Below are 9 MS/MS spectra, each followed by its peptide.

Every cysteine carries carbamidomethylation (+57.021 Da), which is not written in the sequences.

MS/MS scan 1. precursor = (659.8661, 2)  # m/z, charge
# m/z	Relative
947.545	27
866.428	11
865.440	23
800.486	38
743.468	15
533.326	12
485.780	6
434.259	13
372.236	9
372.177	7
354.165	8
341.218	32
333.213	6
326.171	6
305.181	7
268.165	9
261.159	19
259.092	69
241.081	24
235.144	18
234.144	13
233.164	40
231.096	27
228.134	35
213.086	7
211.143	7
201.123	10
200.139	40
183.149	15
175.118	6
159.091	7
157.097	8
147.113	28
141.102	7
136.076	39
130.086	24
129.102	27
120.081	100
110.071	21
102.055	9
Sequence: EEIFGPIVTVSK
ID confidence: almost certain, 99%
Calculated mass: 1317.7180 Da | From protein: Aldehyde dehydrogenase (NAD(P)(+)) (DASC09_052760, A0AAV5QTT3) | Location: 423-434
Peak assignments: 120.081 is imm F, 259.092 is b(2), 233.164 is int IF-CO, 800.486 is y(8), 147.113 is y(1), 947.545 is y(9), 129.102 is y(1)-H2O, 231.096 is a(2), 130.086 is y(1)-NH3, 241.081 is b(2)-H2O, 261.159 is int IF, 743.468 is y(7), 183.149 is int PI-CO, 434.259 is y(4), 234.144 is y(2), 533.326 is y(5), 201.123 is int VT, 102.055 is a(1), 268.165 is int GPI, 372.236 is y(7)++, 354.165 is b(3)-H2O, 211.143 is int PI, 372.177 is b(3), 333.213 is y(3)

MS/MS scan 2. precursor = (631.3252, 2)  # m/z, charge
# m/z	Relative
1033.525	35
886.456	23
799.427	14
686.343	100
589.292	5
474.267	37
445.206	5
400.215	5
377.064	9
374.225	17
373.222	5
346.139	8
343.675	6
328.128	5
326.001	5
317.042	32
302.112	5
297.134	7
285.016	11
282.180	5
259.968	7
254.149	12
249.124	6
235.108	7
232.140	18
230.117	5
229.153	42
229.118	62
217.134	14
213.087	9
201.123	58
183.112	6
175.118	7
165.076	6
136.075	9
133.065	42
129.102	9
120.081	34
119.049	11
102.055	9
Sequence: VEFSLPDLEGR
ID confidence: almost certain, 99%
Calculated mass: 1260.6350 Da | From protein: 26S proteasome regulatory subunit 7 homolog (DASC09_010910, A0AAV5QGN8) | Location: 372-382
Peak assignments: 686.343 is y(6), 229.118 is b(2), 201.123 is a(2), 474.267 is y(4), 1033.525 is y(9), 120.081 is imm F, 886.456 is y(8), 232.140 is y(2), 799.427 is y(7), 213.087 is int PD, 102.055 is imm E, 235.108 is int FS, 175.118 is y(1), 343.675 is y(6)++, 589.292 is y(5), 400.215 is y(7)++, 445.206 is b(4)-H2O

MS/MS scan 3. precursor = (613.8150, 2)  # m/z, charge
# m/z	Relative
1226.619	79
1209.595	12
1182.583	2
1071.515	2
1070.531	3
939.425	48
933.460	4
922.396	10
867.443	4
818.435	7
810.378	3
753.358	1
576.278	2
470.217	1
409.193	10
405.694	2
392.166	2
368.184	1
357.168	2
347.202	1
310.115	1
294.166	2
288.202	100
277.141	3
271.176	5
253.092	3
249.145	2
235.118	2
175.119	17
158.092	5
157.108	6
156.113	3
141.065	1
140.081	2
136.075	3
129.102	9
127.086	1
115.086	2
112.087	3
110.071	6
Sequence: RHDTATAADLR
ID confidence: almost certain, 99%
Calculated mass: 1225.6163 Da | From protein: Chaperone ATPase (DASC09_013090, A0AAV5QGY0) | Location: 497-507
Peak assignments: 288.202 is y(2), 1226.619 is prec, 939.425 is b(9), 175.119 is y(1), 409.193 is b(3), 922.396 is b(9)-NH3, 818.435 is y(8), 157.108 is y(1)-H2O, 110.071 is imm H, 271.176 is y(2)-NH3, 158.092 is y(1)-NH3, 933.460 is y(9), 112.087 is imm R-NH3, 277.141 is b(2)-NH3, 253.092 is int HD, 294.166 is b(2), 392.166 is b(3)-NH3, 470.217 is b(9)++, 753.358 is b(7)

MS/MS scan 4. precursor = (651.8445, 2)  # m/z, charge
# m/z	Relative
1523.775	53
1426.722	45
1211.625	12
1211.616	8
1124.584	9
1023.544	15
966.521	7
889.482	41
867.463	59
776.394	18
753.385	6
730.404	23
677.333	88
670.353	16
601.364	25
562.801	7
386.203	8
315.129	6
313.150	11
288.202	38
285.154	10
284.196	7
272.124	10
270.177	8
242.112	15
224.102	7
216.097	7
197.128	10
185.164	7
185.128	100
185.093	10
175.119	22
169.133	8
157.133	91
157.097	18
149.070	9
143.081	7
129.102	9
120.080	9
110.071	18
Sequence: AADGVLVPGGFGSR
ID confidence: highly likely, 90%
Calculated mass: 1301.6728 Da | From protein: CTP synthase (DASC09_051670, A0AAV5QSI7) | Location: 366-379
Peak assignments: 677.333 is y(7), 889.482 is y(9), 175.119 is y(1), 776.394 is y(8), 272.124 is int DGV, 120.080 is imm F, 143.081 is b(2), 315.129 is b(4)

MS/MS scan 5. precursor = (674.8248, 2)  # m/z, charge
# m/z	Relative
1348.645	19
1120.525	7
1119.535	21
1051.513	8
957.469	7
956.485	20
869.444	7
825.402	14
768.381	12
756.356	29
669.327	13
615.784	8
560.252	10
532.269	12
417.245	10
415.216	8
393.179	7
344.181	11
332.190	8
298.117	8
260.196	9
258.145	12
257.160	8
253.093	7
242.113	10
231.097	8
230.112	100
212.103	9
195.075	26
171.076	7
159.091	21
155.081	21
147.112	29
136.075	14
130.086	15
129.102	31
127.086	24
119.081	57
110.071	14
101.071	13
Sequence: TQYSLSHDAAQK
ID confidence: almost certain, 99%
Calculated mass: 1347.6419 Da | From protein: Methenyltetrahydrofolate cyclohydrolase (DASC09_014710, A0AAV5QHI4) | Location: 872-883
Peak assignments: 230.112 is b(2), 129.102 is y(1)-H2O, 756.356 is y(7), 147.112 is y(1), 1119.535 is y(10), 956.485 is y(9), 1348.645 is prec, 130.086 is y(1)-NH3, 110.071 is imm H, 136.075 is imm Y, 101.071 is imm Q, 669.327 is y(6), 532.269 is y(5), 258.145 is y(2)-NH3, 417.245 is y(4), 212.103 is b(2)-H2O, 257.160 is y(2)-H2O, 615.784 is y(11)-NH3++, 253.093 is int HD, 393.179 is b(3), 869.444 is y(8)

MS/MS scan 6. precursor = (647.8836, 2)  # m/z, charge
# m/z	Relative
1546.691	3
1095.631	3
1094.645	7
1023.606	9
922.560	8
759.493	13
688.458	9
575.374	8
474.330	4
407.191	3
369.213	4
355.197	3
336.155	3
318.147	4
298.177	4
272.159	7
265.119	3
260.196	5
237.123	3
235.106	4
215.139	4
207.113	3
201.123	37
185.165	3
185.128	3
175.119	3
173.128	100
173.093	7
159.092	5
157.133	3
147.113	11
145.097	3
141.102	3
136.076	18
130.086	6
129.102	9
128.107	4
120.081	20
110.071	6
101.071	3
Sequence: SIATYAITTLLK
ID confidence: almost certain, 99%
Calculated mass: 1293.7544 Da | From protein: Coatomer subunit gamma (DASC09_059120, A0AAV5QUP4) | Location: 358-369
Peak assignments: 173.128 is a(2), 201.123 is b(2), 136.076 is imm Y, 759.493 is y(7), 147.113 is y(1), 688.458 is y(6), 1023.606 is y(9), 129.102 is y(1)-H2O, 575.374 is y(5), 922.560 is y(8), 272.159 is b(3), 1094.645 is y(10), 173.093 is int AT, 130.086 is y(1)-NH3, 260.196 is y(2), 474.330 is y(4), 235.106 is int YA, 215.139 is int IT, 318.147 is int ATY-H2O, 407.191 is int ATYA, 355.197 is b(4)-H2O, 237.123 is int TY-CO, 157.133 is int IA-CO, 207.113 is int YA-CO, 265.119 is int TY, 145.097 is int AT-CO, 185.128 is int IA, 336.155 is int ATY

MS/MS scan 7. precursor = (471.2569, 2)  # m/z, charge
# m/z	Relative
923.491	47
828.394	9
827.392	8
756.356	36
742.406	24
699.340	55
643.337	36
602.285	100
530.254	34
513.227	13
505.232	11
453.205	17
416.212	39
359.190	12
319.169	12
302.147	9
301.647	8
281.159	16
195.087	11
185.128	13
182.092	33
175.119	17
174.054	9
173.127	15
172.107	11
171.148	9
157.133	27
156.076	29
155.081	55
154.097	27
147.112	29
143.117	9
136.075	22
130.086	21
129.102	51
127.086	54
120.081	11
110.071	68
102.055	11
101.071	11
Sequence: QAVINGPDK
ID confidence: almost certain, 99%
Calculated mass: 940.4978 Da | From protein: DNA-directed RNA polymerase subunit (DASC09_052230, A0AAV5QST7) | Location: 482-490
Peak assignments: 129.102 is y(1)-H2O, 416.212 is y(4), 643.337 is y(6), 530.254 is y(5), 182.092 is b(2)-H2O, 147.112 is y(1), 742.406 is y(7), 130.086 is y(1)-NH3, 281.159 is b(3)-H2O, 513.227 is y(5)-NH3, 359.190 is y(3), 172.107 is a(2), 101.071 is a(1)

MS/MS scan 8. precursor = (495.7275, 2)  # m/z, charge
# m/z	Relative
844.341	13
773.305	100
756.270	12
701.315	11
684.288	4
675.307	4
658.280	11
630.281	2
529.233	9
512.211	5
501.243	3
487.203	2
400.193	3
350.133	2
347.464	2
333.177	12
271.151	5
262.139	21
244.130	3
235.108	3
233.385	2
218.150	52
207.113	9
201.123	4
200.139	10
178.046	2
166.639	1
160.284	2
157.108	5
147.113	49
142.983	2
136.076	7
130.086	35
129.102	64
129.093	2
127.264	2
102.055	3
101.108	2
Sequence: RNEEEDAK
ID confidence: highly likely, 95%
Calculated mass: 989.4414 Da | From protein: Ribosomal 60S subunit protein L31A (DASC09_009320, A0AAV5QG42) | Location: 83-90
Peak assignments: 773.305 is b(6), 129.102 is y(1)-H2O, 218.150 is y(2), 147.113 is y(1), 130.086 is y(1)-NH3, 844.341 is b(7), 333.177 is y(3), 658.280 is b(5), 200.139 is y(2)-H2O, 529.233 is b(4), 512.211 is b(4)-NH3, 271.151 is b(2), 201.123 is y(2)-NH3, 400.193 is b(3), 501.243 is a(4), 102.055 is imm E, 101.108 is imm K, 630.281 is a(5)

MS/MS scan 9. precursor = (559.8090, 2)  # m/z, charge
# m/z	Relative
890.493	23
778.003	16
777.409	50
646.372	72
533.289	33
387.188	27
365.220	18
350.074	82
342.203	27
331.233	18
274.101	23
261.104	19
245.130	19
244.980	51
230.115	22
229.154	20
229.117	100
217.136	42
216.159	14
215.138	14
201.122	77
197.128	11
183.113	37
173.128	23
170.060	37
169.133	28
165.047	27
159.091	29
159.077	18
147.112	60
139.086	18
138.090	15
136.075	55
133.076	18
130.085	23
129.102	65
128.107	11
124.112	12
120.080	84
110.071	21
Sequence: IDIMISDALK
ID confidence: highly likely, 95%
Calculated mass: 1117.6053 Da | From protein: Threonine--tRNA ligase, cytoplasmic (DASC09_049320, A0AAV5QSP4) | Location: 543-552
Peak assignments: 229.117 is b(2), 201.122 is a(2), 646.372 is y(6), 129.102 is y(1)-H2O, 147.112 is y(1), 777.409 is y(7), 533.289 is y(5), 387.188 is int ISDA, 342.203 is b(3), 890.493 is y(8), 130.085 is y(1)-NH3, 274.101 is int SDA, 331.233 is y(3)

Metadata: Species: Saccharomycopsis capsularis. The study asks whether the conserved tRNA-Leu(CAG) gene in Saccharomycopsis yeasts, which translate CUG as serine, contributes to leucine translation at CUG codons. This dataset covers proteomics of an S. capsularis strain with the single tRNA-Leu(CAG) gene deleted, grown vegetatively, to check the amino acid identity at CUG sites. Proteins were cut into peptides with trypsin. MS/MS acquired on Q Exactive. Multiply charged fragments may be listed at their singly charged m/z, since the data were charge-deconvoluted.